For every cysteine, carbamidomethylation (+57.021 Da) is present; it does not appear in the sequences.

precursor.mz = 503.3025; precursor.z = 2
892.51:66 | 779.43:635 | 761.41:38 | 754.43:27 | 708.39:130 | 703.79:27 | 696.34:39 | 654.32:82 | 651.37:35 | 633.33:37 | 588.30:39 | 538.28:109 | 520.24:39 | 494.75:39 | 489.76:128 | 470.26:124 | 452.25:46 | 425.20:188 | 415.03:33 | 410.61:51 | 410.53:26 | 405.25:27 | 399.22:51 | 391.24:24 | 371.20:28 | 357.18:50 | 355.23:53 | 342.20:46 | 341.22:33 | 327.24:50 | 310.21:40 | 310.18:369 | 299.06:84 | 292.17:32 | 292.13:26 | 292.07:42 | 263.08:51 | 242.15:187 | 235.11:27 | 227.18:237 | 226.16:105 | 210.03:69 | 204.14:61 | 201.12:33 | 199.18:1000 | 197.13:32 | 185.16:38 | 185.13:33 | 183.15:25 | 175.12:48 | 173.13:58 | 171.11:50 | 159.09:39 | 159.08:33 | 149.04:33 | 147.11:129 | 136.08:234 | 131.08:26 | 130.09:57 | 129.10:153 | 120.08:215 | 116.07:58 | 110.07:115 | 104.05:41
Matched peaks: {"y1 +K": 147.11, "y2 +Y": 310.18, "y3 +D": 425.20, "y4 +L": 538.28, "y5 +L": 651.37, "y6 +G": 708.39, "y7 +A": 779.43, "y8 +I": 892.51, "b2 +LI": 227.18, "b4 +AG": 355.23, "y1-H2O": 129.10, "y1-NH3": 130.09, "y2-H2O": 292.17, "y7-H2O": 761.41, "a2": 199.18, "a4": 327.24, "internal GL": 171.11, "internal IA": 185.13, "internal IAG": 242.15, "internal LLD": 342.20, "internal GLLD": 399.22, "immonium Y": 136.08}
Proposed peptides:
1. LIAGLLDYK 99%
Molecular formula: C48H80N10O13 | Precursor mass error: -0.2 ppm | Share of listed intensity explained: 64% | Cleavages seen: 8 of 8 | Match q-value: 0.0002 | Precursor neutral mass: 1004.590 Da | Order taken from the database: none

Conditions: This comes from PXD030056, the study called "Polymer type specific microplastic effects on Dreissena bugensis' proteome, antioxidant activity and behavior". The sample derives from Dreissena rostriformis bugensis. Experimental condition: material: digestive gland. Proteolysis was carried out with trypsin. Acquisition instrument: Q Exactive HF-X.